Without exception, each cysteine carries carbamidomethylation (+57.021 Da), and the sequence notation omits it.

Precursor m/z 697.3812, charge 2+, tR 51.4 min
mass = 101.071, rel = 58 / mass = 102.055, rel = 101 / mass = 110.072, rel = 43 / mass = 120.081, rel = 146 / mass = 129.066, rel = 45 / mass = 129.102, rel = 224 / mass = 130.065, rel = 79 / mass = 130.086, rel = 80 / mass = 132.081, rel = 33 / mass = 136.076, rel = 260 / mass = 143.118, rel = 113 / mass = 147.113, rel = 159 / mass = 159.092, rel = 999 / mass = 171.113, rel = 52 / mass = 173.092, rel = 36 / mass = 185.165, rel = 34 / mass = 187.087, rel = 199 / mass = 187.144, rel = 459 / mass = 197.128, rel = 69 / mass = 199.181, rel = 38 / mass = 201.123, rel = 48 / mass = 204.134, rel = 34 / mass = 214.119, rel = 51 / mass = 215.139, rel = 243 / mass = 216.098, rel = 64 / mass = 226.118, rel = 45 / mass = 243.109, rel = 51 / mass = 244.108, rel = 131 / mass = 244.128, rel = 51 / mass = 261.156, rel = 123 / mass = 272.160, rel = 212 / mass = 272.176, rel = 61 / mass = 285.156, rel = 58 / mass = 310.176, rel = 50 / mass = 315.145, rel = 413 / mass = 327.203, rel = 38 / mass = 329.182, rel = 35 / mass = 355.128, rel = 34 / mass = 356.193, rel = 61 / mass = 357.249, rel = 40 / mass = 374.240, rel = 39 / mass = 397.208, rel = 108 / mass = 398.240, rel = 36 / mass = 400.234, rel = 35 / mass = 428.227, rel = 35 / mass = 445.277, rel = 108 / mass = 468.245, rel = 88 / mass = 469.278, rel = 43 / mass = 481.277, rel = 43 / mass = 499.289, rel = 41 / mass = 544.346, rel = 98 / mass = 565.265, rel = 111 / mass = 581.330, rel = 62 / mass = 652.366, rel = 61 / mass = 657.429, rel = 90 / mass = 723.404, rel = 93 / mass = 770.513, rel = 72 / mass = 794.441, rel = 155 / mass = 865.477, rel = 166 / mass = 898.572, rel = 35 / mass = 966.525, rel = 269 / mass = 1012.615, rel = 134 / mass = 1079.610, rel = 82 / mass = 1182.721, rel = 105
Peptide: AGWLTAAAALASYK (confidence 0.99)
Formula: C65H100N16O18
Mass error: +5.5 ppm
Share of listed intensity explained: 67%
Cleavages seen: 12 of 13
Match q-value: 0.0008
Source protein: Pyrophosphate--fructose 6-phosphate 1-phosphotransferase (pfp, A3DCA6)
Protein positions: 193-206
Cleavage: one end was not made by the enzyme
What each peak is: a2 (101.071) | b2 (129.066) | y1-H2O (129.102) | y1-NH3 (130.086) | imm. Y (136.076) | y1 (147.113) | imm. W (159.092) | int(TA) (173.092) | int(LT-CO) (187.144) | int(LT-H2O) (197.128) | int(AAA) (214.119) | int(LT) (215.139) | int(TAA-H2O) (226.118) | int(GW) (244.108) | int(TAA) (244.128) | int(LAS) (272.160) | int(AAAA) (285.156) | y2 (310.176) | b3 (315.145) | int(AAAL) (327.203) | y3 (397.208) | a4 (400.234) | b4 (428.227) | y4 (468.245) | y5 (581.330) | y6 (652.366) | y7 (723.404) | y8 (794.441) | y9 (865.477) | y10 (966.525) | y11 (1079.610)

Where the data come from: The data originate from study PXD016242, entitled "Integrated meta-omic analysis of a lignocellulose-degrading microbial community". Conditions of this sample: organism: SEM1b microbial consortium (Ruminiclostridium thermocellum, Coprothermobacter proteolyticus, Methanothermobacter thermautotrophicus and others); material: cells from culture; medium: spruce cellulose medium; time: 23 h. Enzyme used for proteolysis: trypsin. These are HCD spectra acquired on Q Exactive.